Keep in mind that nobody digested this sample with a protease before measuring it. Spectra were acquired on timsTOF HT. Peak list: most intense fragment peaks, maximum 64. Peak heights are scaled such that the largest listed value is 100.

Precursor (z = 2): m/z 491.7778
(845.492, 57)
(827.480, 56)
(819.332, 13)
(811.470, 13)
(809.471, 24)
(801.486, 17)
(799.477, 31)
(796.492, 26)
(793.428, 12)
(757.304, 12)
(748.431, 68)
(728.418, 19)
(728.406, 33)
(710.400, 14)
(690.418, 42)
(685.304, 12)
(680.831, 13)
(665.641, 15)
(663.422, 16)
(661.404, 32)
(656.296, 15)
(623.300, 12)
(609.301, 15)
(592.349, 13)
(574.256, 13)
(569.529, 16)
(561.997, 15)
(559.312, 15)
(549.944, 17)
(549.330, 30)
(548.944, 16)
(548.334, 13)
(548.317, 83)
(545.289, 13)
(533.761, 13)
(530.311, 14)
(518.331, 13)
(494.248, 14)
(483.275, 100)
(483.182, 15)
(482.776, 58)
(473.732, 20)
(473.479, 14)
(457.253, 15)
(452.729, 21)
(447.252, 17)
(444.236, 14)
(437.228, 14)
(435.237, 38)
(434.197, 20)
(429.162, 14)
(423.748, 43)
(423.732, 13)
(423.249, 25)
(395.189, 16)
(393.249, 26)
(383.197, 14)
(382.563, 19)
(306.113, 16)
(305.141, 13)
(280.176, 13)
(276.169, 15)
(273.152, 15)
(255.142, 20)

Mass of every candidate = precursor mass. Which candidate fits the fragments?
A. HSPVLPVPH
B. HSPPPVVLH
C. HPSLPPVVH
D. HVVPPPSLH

C; HPSLPPVVH. Matched b and y ions stand at 4 for A, 4 for B, 9 for C and 4 for D.

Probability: 0.99
Fragment ions:
y2+ 255.142
int(PPVV) 393.249
y8++ 423.249
b4+ 435.237
p-H2O++ 482.776
y5+ 548.317
y6+ 661.404
b7-H2O+ 710.400
b7+ 728.406
y7+ 748.431
b8-H2O+ 809.471
b8+ 827.480
y8+ 845.492